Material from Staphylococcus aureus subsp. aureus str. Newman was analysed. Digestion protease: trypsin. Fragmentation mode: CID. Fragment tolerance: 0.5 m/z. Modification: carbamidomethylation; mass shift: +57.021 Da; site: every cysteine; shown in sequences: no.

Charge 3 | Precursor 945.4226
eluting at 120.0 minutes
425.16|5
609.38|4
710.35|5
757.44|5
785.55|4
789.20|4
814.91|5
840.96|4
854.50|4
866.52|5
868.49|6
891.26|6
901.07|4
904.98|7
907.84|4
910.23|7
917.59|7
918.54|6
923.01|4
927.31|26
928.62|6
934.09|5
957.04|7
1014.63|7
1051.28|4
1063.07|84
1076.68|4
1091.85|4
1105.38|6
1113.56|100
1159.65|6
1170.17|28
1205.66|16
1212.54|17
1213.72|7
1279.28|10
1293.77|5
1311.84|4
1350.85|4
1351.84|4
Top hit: YNFAITPDWNDYDTFVDMKEHGR
Probability: 0.90
Modifications: none
Mass error: +0.6 ppm
Bond coverage: 8 of 22
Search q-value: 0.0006
Species: Staphylococcus aureus
Neutral mass: 2833.246 Da
Residues whose order the peaks leave open: Y1-N2, W9-D17, M18-R23
Assignments: 1113.56 -> y18++, 1063.07 -> y17++, 1170.17 -> y19++, 1205.66 -> y20++, 1279.28 -> y21++, 957.04 -> y15++, 1014.63 -> y16++, 757.44 -> y6+, 710.35 -> b6+, 425.16 -> b3+